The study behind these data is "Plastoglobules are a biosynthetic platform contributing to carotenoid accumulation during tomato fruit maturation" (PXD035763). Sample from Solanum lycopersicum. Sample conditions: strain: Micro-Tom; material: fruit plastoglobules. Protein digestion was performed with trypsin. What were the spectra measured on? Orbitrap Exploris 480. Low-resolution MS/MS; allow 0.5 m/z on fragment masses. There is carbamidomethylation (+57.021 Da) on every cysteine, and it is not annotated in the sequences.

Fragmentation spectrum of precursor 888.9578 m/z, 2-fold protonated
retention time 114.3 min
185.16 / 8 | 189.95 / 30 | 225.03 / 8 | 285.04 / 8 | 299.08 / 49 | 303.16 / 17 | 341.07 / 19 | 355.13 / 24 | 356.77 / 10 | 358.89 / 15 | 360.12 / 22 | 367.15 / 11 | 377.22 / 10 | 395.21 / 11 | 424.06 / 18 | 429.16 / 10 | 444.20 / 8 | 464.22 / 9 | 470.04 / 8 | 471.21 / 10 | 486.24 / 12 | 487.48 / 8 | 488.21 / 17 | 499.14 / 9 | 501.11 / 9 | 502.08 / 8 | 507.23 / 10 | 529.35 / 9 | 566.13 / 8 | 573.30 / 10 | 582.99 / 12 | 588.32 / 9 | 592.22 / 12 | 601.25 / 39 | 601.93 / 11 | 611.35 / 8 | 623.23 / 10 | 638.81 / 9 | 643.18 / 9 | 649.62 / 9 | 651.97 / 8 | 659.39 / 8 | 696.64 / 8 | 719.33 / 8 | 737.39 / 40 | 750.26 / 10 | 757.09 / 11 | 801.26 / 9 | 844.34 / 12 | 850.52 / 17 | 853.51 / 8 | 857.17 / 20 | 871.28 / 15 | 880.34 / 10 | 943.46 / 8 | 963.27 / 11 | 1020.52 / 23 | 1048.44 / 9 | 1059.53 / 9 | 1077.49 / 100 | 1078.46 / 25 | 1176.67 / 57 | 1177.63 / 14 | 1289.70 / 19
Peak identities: 486.24 y4, 623.23 y5 +H, 737.39 y7 +GG, 850.52 y8 +I, 1020.52 y10 +GL, 1077.49 y11 +G, 1176.67 y12 +V, 1289.70 y13 +L, 189.95 b1 +(ac)-M(ox), 303.16 b2 +L, 360.12 b3 +G, 488.21 b4 +Q, 601.25 b5 +L, 719.33 y7-H2O, 1059.53 y11-H2O, 285.04 b2-H2O, 471.21 b4-NH3, 573.30 a5, 1078.46 y11 iso1, 1177.63 y12 iso1
Best candidate: (ac)-M(ox)LGQLVGGLIGGHHDSK
Reliability: confident, 99%
Mods: acetylation on the N-terminus and oxidation on M1 | Matched intensity: 49% | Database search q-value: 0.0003 | From protein: Linoleate 9S-lipoxygenase A (LOX1.1, P38415) | Organism: Solanum lycopersicum | Neutral mass: 1775.901 Da